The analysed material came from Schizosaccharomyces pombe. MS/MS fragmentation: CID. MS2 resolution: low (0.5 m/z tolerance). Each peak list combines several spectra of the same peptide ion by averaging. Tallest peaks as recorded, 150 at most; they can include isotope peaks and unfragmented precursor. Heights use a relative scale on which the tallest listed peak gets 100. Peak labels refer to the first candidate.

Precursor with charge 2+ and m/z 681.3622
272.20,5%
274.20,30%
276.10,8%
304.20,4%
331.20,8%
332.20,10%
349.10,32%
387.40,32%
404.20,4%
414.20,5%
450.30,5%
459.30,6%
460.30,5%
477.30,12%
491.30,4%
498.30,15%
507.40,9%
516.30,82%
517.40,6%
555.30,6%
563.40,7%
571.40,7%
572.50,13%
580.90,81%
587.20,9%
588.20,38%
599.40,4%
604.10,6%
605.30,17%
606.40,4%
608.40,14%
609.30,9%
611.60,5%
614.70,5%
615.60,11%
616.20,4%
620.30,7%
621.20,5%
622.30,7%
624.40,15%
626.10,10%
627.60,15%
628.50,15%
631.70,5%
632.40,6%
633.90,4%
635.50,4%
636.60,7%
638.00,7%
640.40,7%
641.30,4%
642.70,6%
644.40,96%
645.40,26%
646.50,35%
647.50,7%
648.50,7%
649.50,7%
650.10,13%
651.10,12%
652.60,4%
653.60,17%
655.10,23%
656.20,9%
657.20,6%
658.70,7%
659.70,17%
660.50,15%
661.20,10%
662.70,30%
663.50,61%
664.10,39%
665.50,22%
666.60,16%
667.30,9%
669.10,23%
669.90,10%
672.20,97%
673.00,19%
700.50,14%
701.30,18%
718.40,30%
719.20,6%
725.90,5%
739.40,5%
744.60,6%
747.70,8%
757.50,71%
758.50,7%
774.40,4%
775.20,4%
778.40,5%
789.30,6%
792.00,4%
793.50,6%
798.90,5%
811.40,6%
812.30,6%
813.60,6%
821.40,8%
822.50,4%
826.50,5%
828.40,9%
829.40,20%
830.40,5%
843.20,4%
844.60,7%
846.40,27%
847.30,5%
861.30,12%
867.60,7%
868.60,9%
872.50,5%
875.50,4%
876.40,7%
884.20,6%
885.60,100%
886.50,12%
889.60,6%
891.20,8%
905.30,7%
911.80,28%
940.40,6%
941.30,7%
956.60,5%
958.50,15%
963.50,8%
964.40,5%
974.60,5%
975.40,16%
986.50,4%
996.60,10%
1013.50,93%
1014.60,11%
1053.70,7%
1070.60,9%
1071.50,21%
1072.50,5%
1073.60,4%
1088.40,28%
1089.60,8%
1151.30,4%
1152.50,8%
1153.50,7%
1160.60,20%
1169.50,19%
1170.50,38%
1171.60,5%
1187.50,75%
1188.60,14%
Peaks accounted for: 885.60 = y7 | 672.20 = prec-H2O²⁺ | 644.40 = y5 | 1013.50 = y8 | 516.30 = y4 | 580.90 = y9²⁺ | 1187.50 = b10 | 757.50 = y6 | 588.20 = b5-NH3 | 387.40 = y3 | 349.10 = b3 | 274.20 = y2 | 718.40 = b6 | 846.40 = b7 | 645.40 = y5 iso1 | 1071.50 = b9-NH3 | 1160.60 = y9 | 829.40 = b7-NH3 | 1169.50 = b10-H2O | 701.30 = b6-NH3 | 605.30 = b5 | 975.40 = b8 | 958.50 = b8-NH3 | 498.30 = y4-H2O or y8-H2O²⁺ | 624.40 = y10²⁺ | 1188.60 = b10 iso1 | 477.30 = b4 | 886.50 = y7 iso1 | 1014.60 = y8 iso1 | 332.20 = b3-NH3 | 507.40 = y8²⁺ | 1070.60 = b9-H2O | 828.40 = b7-H2O | 587.20 = b5-H2O | 331.20 = b3-H2O | 758.50 = y6 iso1 | 867.60 = y7-H2O | 517.40 = y4 iso1 | 847.30 = b7 iso1 | 739.40 = y6-H2O | 830.40 = b7-NH3 iso1 | 1072.50 = b9-NH3 iso1 | 606.40 = b5 iso1
Matches:
1. NSFQQLQELVR [0.99]
Modifications: none | Formula: C59H96N18O19 | Calculated mass: 1360.7099 Da | Explained intensity: 54% | Bonds covered: 10 of 10 | Taxon: Schizosaccharomyces pombe | Residues whose order the peaks leave open: none